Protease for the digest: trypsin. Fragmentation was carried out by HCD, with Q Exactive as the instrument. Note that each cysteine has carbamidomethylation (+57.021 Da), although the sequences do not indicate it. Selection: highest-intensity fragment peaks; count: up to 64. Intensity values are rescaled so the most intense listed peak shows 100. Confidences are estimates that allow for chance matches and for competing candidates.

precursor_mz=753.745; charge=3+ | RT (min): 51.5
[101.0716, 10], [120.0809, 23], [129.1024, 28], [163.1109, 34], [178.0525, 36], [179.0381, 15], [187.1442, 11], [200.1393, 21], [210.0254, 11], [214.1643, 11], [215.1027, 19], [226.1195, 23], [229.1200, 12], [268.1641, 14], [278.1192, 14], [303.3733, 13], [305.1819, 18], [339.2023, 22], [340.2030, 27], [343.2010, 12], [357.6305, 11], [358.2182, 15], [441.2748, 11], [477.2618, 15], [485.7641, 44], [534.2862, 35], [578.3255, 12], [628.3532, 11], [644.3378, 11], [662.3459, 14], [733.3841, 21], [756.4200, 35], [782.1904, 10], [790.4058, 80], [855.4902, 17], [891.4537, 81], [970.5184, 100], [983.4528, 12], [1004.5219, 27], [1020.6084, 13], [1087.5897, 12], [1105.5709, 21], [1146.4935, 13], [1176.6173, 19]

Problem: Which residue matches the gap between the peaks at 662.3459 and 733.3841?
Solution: The two peaks differ by 71.0382; this matches alanine (A), residue mass 71.0371.

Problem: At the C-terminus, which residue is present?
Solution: Lysine, K.

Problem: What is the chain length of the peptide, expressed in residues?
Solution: Residue count: 23.

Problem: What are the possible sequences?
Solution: NLKADTIVDIATLTGAQGTATGK
ID confidence: 0.99

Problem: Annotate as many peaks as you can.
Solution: imm Q (101.0716), y1-H2O (129.1024), a2 (200.1393), internal VD (215.1027), internal DI (229.1200), y3 (305.1819), b3-NH3 (339.2023), y5 (477.2618), b9(2+) (485.7641), y6 (534.2862), b12(2+) (628.3532), y7-H2O (644.3378), y7 (662.3459), y8 (733.3841), b7 (756.4200), y9 (790.4058), b8 (855.4902), y10 (891.4537), b9 (970.5184), y11 (1004.5219), y12-H2O (1087.5897), y12 (1105.5709), y13 (1176.6173)

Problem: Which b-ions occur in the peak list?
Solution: b7, b8, b9 and b12.